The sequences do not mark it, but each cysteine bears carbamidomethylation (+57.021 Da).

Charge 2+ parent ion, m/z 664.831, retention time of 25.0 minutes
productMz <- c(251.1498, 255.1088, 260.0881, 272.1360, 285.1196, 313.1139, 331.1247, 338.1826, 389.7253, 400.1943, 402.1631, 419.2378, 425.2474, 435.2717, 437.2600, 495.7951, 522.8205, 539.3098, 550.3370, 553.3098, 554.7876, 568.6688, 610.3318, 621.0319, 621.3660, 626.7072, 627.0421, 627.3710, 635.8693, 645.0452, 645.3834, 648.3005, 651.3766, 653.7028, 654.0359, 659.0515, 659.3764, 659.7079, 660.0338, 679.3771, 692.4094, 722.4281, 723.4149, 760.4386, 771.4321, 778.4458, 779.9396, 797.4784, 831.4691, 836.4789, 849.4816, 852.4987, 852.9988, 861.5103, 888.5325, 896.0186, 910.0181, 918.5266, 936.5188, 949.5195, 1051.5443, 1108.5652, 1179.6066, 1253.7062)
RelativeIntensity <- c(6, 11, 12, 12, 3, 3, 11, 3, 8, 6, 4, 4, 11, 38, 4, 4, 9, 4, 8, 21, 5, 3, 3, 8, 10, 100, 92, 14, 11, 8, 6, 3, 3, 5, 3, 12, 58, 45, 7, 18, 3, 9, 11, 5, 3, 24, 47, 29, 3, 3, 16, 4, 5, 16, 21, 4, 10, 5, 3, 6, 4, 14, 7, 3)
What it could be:
1) IHSVIEVASDGAM | very strong
Formula: C56H93N15O20S | Matched intensity: 16% | Taxon: Myxococcus xanthus | Specificity: one end was not made by the enzyme
Peak labels: 778.4458 [b7]; 679.3771 [b6]; 849.4816 [b8]; 1108.5652 [b11]; 425.2474 [b8(2+)]; 550.3370 [b5]; 389.7253 [b7(2+)]; 1179.6066 [b12]; 251.1498 [b2]; 554.7876 [b11(2+)]; 760.4386 [b7-H2O]; 419.2378 [b4-H2O]; 1051.5443 [b10]; 831.4691 [b8-H2O]; 338.1826 [b3]; 936.5188 [b9]

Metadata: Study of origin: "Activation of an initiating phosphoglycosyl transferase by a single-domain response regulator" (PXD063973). Sample origin: Myxococcus xanthus DK 1622. Sample details: strain: DK1622 background; material: cells. The digesting enzyme was trypsin. Spectra from Orbitrap Exploris 480, fragmentation method HCD.